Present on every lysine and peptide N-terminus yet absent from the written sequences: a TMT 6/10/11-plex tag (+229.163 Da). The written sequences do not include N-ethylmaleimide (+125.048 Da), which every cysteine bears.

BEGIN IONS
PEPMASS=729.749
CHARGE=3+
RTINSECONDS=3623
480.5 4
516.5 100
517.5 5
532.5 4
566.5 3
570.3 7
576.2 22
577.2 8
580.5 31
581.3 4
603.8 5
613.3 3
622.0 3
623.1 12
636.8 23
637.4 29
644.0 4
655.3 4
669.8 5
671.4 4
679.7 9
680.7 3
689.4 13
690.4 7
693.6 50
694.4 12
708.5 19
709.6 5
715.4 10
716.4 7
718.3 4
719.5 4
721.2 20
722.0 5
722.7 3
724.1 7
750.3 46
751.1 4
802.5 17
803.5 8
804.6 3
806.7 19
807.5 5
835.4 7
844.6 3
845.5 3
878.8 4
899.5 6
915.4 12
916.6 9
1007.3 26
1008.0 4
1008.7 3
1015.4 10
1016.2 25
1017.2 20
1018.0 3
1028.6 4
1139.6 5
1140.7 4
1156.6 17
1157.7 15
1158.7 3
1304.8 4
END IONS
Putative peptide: KCTDQLLLLGQTDR
Estimated probability: 0.99
PTMs: only the fixed ones
Elemental formula: C89[13C]8H165N23[15N]2O29S
Intensity explained: 58%
Protein: WD repeat-containing protein 11 (Wdr11, Q8K1X1)
Residues: 998-1011
Residues whose order the peaks leave open: K1-D4, G10-D13
Assignments:
y5 576.2
y6 689.4
y7 802.5
y8 915.4
y9 1028.6
y10 1156.6
b4++ 516.5
b5++ 580.5
b7++ 693.6
b8++ 750.3
b9++ 806.7
b13++ 1007.3
y6-H2O 671.4
y10-NH3 1139.6
b6++ or y11++ 636.8
y5 iso1 577.2
y6 iso1 690.4
y7 iso1 803.5
y10-NH3 iso1 1140.7
y10 iso1 1157.7

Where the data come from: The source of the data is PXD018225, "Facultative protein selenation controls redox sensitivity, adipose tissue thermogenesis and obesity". Sample species: Mus musculus. Enzyme: trypsin. Setup: LTQ Orbitrap Velos, CID. MS2 resolution: low (0.5 m/z tolerance).